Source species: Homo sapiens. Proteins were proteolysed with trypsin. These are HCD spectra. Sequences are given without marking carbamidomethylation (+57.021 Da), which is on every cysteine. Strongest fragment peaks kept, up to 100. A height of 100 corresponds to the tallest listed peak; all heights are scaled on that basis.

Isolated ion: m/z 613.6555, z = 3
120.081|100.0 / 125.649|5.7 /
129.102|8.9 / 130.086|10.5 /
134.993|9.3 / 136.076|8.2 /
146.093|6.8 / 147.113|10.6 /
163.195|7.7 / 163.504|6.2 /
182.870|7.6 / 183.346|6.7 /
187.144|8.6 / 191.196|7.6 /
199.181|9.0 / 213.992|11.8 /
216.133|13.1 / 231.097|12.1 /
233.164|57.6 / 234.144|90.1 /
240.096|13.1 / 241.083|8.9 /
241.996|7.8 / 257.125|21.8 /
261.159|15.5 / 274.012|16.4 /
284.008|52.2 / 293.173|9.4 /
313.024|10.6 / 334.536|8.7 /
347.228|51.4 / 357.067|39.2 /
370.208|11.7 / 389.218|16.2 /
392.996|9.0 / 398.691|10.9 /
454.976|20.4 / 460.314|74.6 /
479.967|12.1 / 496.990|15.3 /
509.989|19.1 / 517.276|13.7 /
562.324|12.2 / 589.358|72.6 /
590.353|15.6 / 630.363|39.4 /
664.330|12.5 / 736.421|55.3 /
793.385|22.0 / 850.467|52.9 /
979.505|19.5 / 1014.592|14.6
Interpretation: FLQQLTEENFELISK
Chance of being right: 0.99
Also possible: none in contention
Mods: none
Theoretical neutral mass: 1837.9462 Da
Matched intensity: 64%
Bond coverage: 12 of 14
Protein match: Spindle and centriole-associated protein 1 (SPICE1, Q8N0Z3)
Taxon: Homo sapiens
Order not fixed by the main ion series: F1-L2, T6-E7
Assigned peaks:
  120.081 immonium F
  129.102 y1-H2O
  130.086 y1-NH3
  147.113 y1
  216.133 y2-H2O
  231.097 int(TE)
  233.164 a2
  234.144 y2
  257.125 int(QQ)
  261.159 b2
  347.228 y3
  370.208 int(LQQ)
  389.218 b3
  460.314 y4
  517.276 b4
  589.358 y5
  630.363 b5
  736.421 y6
  850.467 y7
  979.505 y8